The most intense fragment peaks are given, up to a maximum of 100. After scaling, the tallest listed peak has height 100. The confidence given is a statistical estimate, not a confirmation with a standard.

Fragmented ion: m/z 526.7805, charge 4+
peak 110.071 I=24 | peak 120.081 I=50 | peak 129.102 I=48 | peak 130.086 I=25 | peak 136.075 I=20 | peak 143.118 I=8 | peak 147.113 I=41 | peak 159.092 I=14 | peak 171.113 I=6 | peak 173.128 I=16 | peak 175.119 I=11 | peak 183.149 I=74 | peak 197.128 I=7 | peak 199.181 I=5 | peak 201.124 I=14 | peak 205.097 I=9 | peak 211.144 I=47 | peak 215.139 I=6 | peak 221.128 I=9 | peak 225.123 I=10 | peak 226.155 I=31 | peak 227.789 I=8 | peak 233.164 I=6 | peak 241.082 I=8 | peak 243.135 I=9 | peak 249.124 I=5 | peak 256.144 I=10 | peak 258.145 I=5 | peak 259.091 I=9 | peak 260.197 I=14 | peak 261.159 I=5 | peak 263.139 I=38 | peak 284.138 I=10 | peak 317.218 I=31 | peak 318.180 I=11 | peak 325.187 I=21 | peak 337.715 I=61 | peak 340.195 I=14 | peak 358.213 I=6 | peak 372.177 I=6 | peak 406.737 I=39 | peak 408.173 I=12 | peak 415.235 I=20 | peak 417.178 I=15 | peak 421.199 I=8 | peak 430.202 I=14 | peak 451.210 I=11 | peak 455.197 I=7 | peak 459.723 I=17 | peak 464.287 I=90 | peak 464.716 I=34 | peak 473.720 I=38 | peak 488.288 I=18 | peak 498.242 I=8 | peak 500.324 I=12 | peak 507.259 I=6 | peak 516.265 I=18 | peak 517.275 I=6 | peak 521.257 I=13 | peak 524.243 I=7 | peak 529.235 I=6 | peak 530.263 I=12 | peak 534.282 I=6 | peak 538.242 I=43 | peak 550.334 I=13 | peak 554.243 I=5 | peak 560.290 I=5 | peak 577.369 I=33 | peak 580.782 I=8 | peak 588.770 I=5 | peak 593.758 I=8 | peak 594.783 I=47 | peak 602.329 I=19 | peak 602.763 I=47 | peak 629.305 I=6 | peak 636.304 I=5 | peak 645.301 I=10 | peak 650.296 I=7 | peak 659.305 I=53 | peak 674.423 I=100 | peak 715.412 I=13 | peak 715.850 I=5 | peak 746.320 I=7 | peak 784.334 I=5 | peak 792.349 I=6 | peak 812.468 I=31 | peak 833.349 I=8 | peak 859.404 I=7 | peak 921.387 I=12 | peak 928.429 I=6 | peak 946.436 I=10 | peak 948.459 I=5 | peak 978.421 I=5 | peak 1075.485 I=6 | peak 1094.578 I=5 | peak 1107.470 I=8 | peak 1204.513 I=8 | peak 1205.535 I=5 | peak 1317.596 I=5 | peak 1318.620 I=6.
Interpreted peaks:
147.113,y1
260.197,y2
317.218,y3
464.287,y4
577.369,y5
674.423,y6
337.715,y6^2
211.144,b2
534.282,b4
859.404,b7
430.202,b7^2
946.436,b8
473.720,b8^2
530.263,b9^2
594.783,b10^2
1317.596,b11
659.305,b11^2
715.850,b12^2
129.102,y1-18
130.086,y1-17
421.199,b7-18^2
928.429,b8-18
464.716,b8-18^2
521.257,b9-18^2
650.296,b11-18^2
183.149,a2
143.118,internal GL-28
171.113,internal GL
173.128,internal SI-28
201.124,internal SI
205.097,internal FG
215.139,internal IE-28
225.123,internal IE-18
233.164,internal IF-28
241.082,internal EE-18
243.135,internal IE
256.144,internal PW-28
259.091,internal EE
261.159,internal IF
284.138,internal PW
318.180,internal IFG
358.213,internal PIF
372.177,internal IEE
415.235,internal PIFG
746.320,internal PWHMGH
110.071,imm(H)
120.081,imm(F)
159.092,imm(W)
Leading candidate: IPWHMGHSIEEIPIFGLK
ID confidence: 99%
Modifications: none
Explained intensity: 62%
Backbone bonds with an ion: 13 of 17
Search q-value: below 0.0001
Protein's organism: Mus musculus
Order taken from the database: I1-P2, W3-H4, M5-H7

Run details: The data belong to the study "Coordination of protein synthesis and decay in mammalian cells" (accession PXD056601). The specimen is from Mus musculus. Digestion of the proteins employed trypsin. Precursors were fragmented using HCD; instrument: Orbitrap Exploris 480.